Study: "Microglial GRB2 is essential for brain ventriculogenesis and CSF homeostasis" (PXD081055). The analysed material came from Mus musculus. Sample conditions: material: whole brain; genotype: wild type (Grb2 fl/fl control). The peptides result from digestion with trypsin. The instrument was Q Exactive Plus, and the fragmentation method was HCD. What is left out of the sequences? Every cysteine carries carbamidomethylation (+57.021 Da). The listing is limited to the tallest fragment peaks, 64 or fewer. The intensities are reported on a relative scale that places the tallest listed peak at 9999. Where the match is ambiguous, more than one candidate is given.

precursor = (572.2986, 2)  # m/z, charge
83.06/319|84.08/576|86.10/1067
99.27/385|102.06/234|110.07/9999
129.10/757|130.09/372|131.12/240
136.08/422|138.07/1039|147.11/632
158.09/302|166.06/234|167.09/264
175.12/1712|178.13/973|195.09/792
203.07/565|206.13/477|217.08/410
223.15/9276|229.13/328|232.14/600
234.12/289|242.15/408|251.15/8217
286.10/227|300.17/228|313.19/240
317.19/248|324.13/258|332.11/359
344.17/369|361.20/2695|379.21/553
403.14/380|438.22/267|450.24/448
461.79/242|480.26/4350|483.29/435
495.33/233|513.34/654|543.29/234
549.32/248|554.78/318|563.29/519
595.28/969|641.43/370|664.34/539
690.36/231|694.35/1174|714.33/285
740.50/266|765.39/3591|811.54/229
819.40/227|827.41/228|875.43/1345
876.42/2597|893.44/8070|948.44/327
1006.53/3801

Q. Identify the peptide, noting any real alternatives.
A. HLQAVDYAAR, probability 0.99

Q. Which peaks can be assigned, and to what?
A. 175.12 (y1) | 317.19 (y3) | 480.26 (y4) | 595.28 (y5) | 694.35 (y6) | 765.39 (y7) | 893.44 (y8) | 1006.53 (y9) | 251.15 (b2) | 379.21 (b3) | 450.24 (b4) | 549.32 (b5) | 664.34 (b6) | 827.41 (b7) | 158.09 (y1-17) | 229.13 (y2-17) | 300.17 (y3-17) | 875.43 (y8-18) | 876.42 (y8-17) | 438.22 (y8-18^2+) | 361.20 (b3-18) | 223.15 (a2) | 563.29 (parent-18^2+) | 242.15 (internal LQ) | 313.19 (internal LQA) | 86.10 (immonium L/I) | 110.07 (immonium H) | 136.08 (immonium Y)
Probably co-isolated: SDEAVKPLGVK/2 at m/z 571.82, with 147.11 (y1) | 203.07 (b2) | 332.11 (b3) | 403.14 (b4) | 513.34 (y5) | 641.43 (y6) | 740.50 (y7) | 811.54 (y8)